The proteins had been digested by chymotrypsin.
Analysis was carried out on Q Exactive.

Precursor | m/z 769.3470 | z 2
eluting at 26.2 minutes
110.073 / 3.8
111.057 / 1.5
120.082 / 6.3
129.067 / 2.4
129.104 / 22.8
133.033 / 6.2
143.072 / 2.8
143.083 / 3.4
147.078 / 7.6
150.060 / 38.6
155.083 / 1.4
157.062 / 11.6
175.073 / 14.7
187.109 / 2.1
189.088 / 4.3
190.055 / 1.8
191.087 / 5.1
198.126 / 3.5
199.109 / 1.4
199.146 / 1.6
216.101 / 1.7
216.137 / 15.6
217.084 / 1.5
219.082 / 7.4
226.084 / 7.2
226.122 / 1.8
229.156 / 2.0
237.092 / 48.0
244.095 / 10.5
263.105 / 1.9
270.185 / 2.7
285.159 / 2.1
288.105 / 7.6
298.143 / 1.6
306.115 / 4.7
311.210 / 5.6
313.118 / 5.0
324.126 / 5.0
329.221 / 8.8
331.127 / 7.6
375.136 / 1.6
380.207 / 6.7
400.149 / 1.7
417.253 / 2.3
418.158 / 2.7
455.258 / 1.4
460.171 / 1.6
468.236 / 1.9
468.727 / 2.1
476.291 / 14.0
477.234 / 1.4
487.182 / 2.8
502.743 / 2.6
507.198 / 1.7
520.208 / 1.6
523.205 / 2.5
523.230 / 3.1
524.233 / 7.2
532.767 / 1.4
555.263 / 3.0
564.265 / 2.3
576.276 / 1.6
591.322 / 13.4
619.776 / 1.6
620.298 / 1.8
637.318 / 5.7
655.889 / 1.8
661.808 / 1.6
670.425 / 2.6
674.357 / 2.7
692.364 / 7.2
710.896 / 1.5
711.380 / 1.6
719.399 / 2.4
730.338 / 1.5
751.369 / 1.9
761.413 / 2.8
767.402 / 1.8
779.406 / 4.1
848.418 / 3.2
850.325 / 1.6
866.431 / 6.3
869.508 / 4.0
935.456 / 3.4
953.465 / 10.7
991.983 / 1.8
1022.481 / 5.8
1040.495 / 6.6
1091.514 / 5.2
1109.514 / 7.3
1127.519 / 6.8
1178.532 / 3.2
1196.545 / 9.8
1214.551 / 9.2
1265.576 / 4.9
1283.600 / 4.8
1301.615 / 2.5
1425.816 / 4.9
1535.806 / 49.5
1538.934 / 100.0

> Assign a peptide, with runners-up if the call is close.
SKIFDTSSSSSSSSM
Est. probability: 0.99
Not ruled out: nothing close

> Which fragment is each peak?
150.060  y1+
237.092  y2+
324.126  y3+
216.137  b2+
329.221  b3+
476.291  b4+
591.322  b5+
692.364  b6+
779.406  b7+
866.431  b8+
953.465  b9+
477.234  b9++
1040.495  b10+
1127.519  b11+
564.265  b11++
1214.551  b12+
1301.615  b13+
219.082  y2-H2O+
306.115  y3-H2O+
198.126  b2-H2O+
199.109  b2-NH3+
311.210  b3-H2O+
674.357  b6-H2O+
848.418  b8-H2O+
935.456  b9-H2O+
468.236  b9-H2O++
468.727  b9-NH3++
1022.481  b10-H2O+
1109.514  b11-H2O+
555.263  b11-H2O++
1196.545  b12-H2O+
1283.600  b13-H2O+
147.078  SS-CO internal
157.062  SS-H2O internal
175.073  SS internal
189.088  TS internal
217.084  DT internal
263.105  FD internal
120.082  immonium F

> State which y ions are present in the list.
y1, y2 and y3.

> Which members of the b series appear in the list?
b2, b3, b4, b5, b6, b7, b8, b9, b10, b11, b12 and b13.

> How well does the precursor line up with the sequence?
The theoretical value, m/z 769.3380, yields a relative error of +11.7 ppm.

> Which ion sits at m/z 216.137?
The ion observed at m/z 216.137 is b2+. It represents the first 2 residues (SK), charge 1+.